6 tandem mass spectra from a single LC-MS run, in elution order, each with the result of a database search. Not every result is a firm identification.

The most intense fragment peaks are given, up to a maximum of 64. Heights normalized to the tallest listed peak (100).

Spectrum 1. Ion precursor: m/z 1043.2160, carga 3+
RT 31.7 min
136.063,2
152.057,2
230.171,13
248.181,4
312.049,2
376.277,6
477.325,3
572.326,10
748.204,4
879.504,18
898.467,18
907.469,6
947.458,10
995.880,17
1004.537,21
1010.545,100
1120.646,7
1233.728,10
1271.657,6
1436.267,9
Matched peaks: 376.277: y1, 477.325: y2, 1120.646: y9, 1233.728: y10, 879.504: y15^2+, 572.326: b4, 947.458: b16^2+, 1271.657: b11-H3PO4, 898.467: b16-H3PO4^2+, 230.171: tag ion
Proposed peptide: (tmt)-GLGDQSASRTS(ph)PGRVDLPGSSTTLTK(tmt) with an M+1 precursor
Match probability: 0.45
Alternatives: (tmt)-GLGDQS(ph)ASRTSPGRVDLPGSSTTLTK(tmt) with an M+1 precursor 0.05; (tmt)-GLGDQSAS(ph)RTSPGRVDLPGSSTTLTK(tmt) with an M+1 precursor 0.05
The fragments leave the site open.

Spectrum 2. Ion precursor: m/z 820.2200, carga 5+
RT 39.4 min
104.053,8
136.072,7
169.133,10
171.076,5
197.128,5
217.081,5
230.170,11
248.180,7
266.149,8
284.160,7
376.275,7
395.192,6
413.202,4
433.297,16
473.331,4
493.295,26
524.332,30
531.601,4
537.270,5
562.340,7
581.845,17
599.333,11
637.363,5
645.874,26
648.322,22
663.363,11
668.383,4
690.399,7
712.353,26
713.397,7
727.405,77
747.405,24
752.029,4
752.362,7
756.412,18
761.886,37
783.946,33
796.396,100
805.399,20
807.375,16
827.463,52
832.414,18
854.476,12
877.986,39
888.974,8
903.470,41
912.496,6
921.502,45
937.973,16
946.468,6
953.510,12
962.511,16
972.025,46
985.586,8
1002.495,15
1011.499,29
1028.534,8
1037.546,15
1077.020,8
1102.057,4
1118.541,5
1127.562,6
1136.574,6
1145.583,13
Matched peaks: 376.275: y1, 433.297: y2, 562.340: y3, 690.399: y4, 524.332: y5^2+, 581.845: y6^2+, 645.874: y7^2+, 727.405: y8^2+, 783.946: y9^2+, 827.463: y10^2+, 877.986: y11^2+, 921.502: y12^2+, 972.025: y13^2+, 1037.546: y14^2+, 1102.057: y15^2+, 1145.583: y16^2+, 648.322: b8^2+, 712.353: b9^2+, 761.886: b10^2+, 805.399: b11^2+, 903.470: b13^2+, 1011.499: b15^2+, 1077.020: b16^2+, 637.363: y7-NH3^2+, 912.496: y12-H2O^2+, 1028.534: y14-H2O^2+, 1136.574: y16-H2O^2+, 985.586: b6-H3PO4, 493.295: b6-H3PO4^2+, 599.333: b8-H3PO4^2+, 663.363: b9-H3PO4^2+, 756.412: b11-H3PO4^2+, 796.396: b11-H2O^2+, 854.476: b13-H3PO4^2+, 937.973: b14-H2O^2+, 962.511: b15-H3PO4^2+, 1002.495: b15-H2O^2+, 1118.541: b17-H2O^2+, 169.133: internal PV-CO, 197.128: internal PV, 217.081: internal SE, 266.149: internal VSP-H2O, 284.160: internal VSP, 413.202: internal PVSE, 104.053: M immonium, 230.170: tag ion
Proposed peptide: (tmt)-SGK(tmt)QGS(ph)PDQVSPVSEMTSTSLYQDK(tmt)QEGK(tmt) with an M+2 precursor
Match probability: 0.80
Alternatives: (tmt)-S(ph)GK(tmt)QGSPDQVSPVSEMTSTSLYQDK(tmt)QEGK(tmt) with an M+2 precursor 0.15
The fragments leave the site open.

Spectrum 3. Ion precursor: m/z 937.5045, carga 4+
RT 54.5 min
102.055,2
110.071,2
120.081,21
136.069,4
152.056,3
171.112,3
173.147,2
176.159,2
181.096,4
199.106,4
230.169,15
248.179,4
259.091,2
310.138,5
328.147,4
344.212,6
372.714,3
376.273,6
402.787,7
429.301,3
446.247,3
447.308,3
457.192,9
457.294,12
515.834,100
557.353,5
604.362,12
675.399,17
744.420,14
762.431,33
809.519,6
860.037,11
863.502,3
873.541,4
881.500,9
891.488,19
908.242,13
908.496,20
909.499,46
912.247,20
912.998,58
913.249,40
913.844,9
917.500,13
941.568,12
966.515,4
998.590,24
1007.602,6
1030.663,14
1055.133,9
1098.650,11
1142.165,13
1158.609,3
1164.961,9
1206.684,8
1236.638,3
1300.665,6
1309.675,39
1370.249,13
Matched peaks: 376.273: y1, 447.308: y2, 402.787: y3^2+, 1030.663: y5, 515.834: y5^2+, 344.212: b1, 457.294: b2, 604.362: b3, 675.399: b4, 762.431: b5, 909.499: b6, 1236.638: b9, 557.353: y6-H3PO4^2+, 809.519: y8-H3PO4^2+, 860.037: y9-H3PO4^2+, 941.568: y10-H3PO4^2+, 998.590: y11-H3PO4^2+, 1055.133: y12-H3PO4^2+, 1098.650: y13-H3PO4^2+, 1142.165: y14-H3PO4^2+, 1206.684: y15-H3PO4^2+, 1370.249: y18-H3PO4^2+, 744.420: b5-H2O, 891.488: b6-H2O, 1309.675: b19-H3PO4^2+, 429.301: a2, 881.500: a6, 171.112: internal PT-CO, 181.096: internal PT-H2O, 199.106: internal PT, 259.091: internal EE, 310.138: internal PTE-H2O, 328.147: internal PTE, 457.192: internal PTEE, 102.055: E immonium, 120.081: F immonium, 230.169: tag ion
Proposed peptide: (tmt)-NLFASFPTEESSINYTFK(tmt)T(ph)PEK(tmt)AK(tmt) with an M+1 precursor
Match probability: 0.99
Alternatives: -
Elemental formula: C158[13C]16H270N33[15N]4O51P

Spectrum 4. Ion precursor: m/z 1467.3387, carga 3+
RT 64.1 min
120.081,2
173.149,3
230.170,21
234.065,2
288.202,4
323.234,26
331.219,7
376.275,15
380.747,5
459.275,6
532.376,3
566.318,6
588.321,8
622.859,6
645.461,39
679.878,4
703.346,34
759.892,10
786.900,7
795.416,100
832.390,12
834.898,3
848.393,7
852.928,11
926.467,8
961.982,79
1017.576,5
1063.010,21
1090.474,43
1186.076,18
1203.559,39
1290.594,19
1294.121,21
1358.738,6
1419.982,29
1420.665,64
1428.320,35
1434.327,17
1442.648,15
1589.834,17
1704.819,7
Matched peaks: 376.275: y1, 532.376: y2, 645.461: y3, 323.234: y3^2+, 380.747: y4^2+, 1017.576: y6, 566.318: y7^2+, 622.859: y8^2+, 679.878: y9^2+, 331.219: b1, 459.275: b2, 588.321: b3, 703.346: b4, 832.390: b5, 1090.474: b7, 1203.559: b8, 1290.594: b9, 786.900: y11-H2O^2+, 1434.327: precursor-H3PO4^3+, 120.081: F immonium, 230.170: tag ion
Proposed peptide: [+229.1629]-TQEDEEEISTS[+79.9663]PGVSEFVSDAFDAC[+58.0055]NLNQEDLRK[+229.1629] with an M+1 precursor
Match probability: 0.60
Alternatives: [+229.1629]-TQEDEEEISTSPGVS[+79.9663]EFVSDAFDAC[+58.0055]NLNQEDLRK[+229.1629] with an M+1 precursor 0.10; [+229.1629]-TQEDEEEISTSPGVSEFVS[+79.9663]DAFDAC[+58.0055]NLNQEDLRK[+229.1629] with an M+1 precursor 0.10
The fragments leave the site open.

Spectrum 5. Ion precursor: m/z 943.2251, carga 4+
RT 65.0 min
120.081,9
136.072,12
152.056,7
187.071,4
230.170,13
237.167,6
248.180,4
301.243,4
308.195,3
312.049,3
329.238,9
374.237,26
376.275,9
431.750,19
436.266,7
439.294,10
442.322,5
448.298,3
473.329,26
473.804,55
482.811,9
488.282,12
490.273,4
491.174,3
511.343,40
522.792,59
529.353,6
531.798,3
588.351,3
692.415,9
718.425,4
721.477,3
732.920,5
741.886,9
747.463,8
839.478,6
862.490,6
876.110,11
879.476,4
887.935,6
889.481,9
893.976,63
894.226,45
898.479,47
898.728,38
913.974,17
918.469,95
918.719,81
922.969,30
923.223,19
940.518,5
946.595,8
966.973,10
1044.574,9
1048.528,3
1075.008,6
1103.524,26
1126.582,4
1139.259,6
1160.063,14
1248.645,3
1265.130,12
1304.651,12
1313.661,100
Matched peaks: 747.463: y5, 374.237: y5^2+, 862.490: y6, 431.750: y6^2+, 741.886: y12^2+, 887.935: y14^2+, 966.973: y16^2+, 1075.008: y18^2+, 1103.524: y19^2+, 1160.063: y20^2+, 1265.130: y22^2+, 1313.661: y23^2+, 876.110: y23^3+, 329.238: b1, 442.322: b2, 488.282: b6^2+, 918.469: b14^2+, 1304.651: y23-H2O^2+, 511.343: b3-H3PO4, 721.477: b5-H3PO4, 439.294: b6-H3PO4^2+, 1044.574: b7-H3PO4, 522.792: b7-H3PO4^2+, 732.920: b11-H3PO4^2+, 301.243: a1, 187.071: internal AD, 308.195: internal PPL, 120.081: F immonium, 230.170: tag ion
Proposed peptide: (tmt)-VLS(ph)PLRS(ph)PPLIGSESAYESFLSADDK(tmt)ASGR with an M+2 precursor
Match probability: 0.99
Alternatives: -
Elemental formula: C154[13C]8H263N39[15N]2O57P2

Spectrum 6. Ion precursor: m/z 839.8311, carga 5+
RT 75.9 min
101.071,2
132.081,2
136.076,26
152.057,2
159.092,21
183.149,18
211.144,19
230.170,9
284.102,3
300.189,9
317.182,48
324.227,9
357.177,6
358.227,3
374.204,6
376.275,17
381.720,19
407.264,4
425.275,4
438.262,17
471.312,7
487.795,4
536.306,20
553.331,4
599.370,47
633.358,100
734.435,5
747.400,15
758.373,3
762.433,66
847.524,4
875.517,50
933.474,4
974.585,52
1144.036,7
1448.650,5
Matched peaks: 376.275: y1, 358.227: b2, 471.312: b3, 599.370: b4, 762.433: b5, 875.517: b6, 974.585: b7, 734.435: a5, 847.524: a6, 183.149: internal PI-CO, 211.144: internal PI, 324.227: internal PIL, 425.275: internal PILT, 553.331: internal PILTQ, 101.071: Q immonium, 136.076: Y immonium, 159.092: W immonium, 230.170: tag ion
Proposed peptide: [+229.1629]-GALQYLVPILTQTLTK[+229.1629]QDENDDDDDWNPC[+58.0055]K[+229.1629] with an M+1 precursor
Match probability: 0.45
Alternatives: [+229.1629]-GALQYLVPILTQTLTK[+229.1629]QDEN[+0.9840]DDDDDWNPC[+58.0055]K[+229.1629] 0.05
The 1 Da shift has two readings: isotope or deamidation.

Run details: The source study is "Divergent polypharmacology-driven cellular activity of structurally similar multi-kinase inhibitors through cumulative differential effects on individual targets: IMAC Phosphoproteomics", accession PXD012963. The sample was prepared from Homo sapiens. The study compares two structurally related multi-kinase inhibitors, foretinib and cabozantinib, in lung cancer cells to explain their different anticancer activity. This dataset holds IMAC phosphoproteomics of H1155 cells treated with either drug or DMSO in duplicate, with all six samples combined in one TMT 6-plex pool and split into fractions. Sample details: strain: NCI-H1155; material: cells; health: lung cancer cell line; dose: 1 µM; time: 3 h; extract: IMAC phosphopeptide enrichment; tmt channels: DMSO vehicle, foretinib, cabozantinib (duplicates each). Digested with trypsin. Instrument | Q Exactive.